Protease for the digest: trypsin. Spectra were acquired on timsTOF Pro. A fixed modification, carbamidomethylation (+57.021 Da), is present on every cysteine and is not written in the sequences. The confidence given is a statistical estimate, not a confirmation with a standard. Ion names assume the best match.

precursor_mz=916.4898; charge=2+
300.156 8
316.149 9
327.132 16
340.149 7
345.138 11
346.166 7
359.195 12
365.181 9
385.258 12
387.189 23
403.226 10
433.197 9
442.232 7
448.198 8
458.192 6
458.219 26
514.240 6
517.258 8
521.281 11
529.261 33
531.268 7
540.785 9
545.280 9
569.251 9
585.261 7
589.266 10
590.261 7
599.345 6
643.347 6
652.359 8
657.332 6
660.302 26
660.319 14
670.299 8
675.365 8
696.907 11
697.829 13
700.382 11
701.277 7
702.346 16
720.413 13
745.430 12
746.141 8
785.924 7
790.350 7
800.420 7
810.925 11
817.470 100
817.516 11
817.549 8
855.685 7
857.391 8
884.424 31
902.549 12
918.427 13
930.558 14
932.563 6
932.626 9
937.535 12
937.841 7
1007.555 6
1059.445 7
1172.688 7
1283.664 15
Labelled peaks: 300.156 -> internal DIA | 316.149 -> internal SDI | 327.132 -> b4-H2O | 345.138 -> b4 | 385.258 -> y3 | 387.189 -> internal ASDI | 458.219 -> b5 | 529.261 -> b6 | 643.347 -> y11-H2O++ | 652.359 -> y11++ | 660.302 -> b7 | 720.413 -> y6 | 817.470 -> y7 | 884.424 -> b9-H2O | 930.558 -> y8 | 1172.688 -> y10
Hits:
1) AASDIAMIELPPTHPIR: 99%
PTMs: none | Chemical formula: C81H134N22O24S | Error: -0.6 ppm | Bonds covered: 8 of 16 | Precursor neutral mass: 1830.965 Da | Order not fixed by the main ion series: A1-D4, I8-E9, P12-H14, P15-R17